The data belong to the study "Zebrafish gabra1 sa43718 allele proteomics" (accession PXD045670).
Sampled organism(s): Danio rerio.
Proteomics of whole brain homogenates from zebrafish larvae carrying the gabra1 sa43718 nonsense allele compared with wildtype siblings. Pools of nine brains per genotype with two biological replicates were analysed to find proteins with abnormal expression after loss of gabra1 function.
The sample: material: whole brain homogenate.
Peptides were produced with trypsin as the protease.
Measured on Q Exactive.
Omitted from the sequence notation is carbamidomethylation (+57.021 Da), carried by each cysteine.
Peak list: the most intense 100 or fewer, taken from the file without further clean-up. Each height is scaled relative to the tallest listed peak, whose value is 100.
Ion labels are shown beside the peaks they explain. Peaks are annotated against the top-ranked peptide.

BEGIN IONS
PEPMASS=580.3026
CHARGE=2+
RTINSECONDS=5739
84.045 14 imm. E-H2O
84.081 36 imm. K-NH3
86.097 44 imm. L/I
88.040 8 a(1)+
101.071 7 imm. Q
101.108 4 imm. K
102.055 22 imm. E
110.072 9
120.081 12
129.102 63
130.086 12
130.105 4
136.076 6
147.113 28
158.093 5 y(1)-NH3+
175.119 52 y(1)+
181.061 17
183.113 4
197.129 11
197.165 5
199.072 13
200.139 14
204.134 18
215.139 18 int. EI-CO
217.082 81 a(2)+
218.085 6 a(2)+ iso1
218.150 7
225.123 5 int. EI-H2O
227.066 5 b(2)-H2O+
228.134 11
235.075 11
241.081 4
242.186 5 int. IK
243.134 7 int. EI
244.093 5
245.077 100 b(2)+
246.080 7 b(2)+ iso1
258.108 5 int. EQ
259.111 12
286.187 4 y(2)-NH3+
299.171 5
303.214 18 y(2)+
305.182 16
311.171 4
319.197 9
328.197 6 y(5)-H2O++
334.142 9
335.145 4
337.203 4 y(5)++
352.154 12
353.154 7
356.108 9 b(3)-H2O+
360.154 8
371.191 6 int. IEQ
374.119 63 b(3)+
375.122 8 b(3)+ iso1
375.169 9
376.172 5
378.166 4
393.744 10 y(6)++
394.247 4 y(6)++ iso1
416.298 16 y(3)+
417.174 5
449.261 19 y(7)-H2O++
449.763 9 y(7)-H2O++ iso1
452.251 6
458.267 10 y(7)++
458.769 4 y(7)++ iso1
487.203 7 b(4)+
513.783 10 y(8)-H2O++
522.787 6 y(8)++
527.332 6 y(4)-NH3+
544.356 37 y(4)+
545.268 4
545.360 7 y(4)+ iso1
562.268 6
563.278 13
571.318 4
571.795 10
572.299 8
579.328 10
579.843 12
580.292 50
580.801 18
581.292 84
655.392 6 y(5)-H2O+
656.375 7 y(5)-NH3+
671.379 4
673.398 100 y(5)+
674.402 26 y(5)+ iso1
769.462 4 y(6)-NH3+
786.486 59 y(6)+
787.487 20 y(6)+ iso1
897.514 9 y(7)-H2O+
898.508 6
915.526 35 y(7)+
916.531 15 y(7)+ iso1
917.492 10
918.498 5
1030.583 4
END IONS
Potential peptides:
- DEEIEQIKR: firm
Precursor error: +2.2 ppm; Matched intensity: 61%; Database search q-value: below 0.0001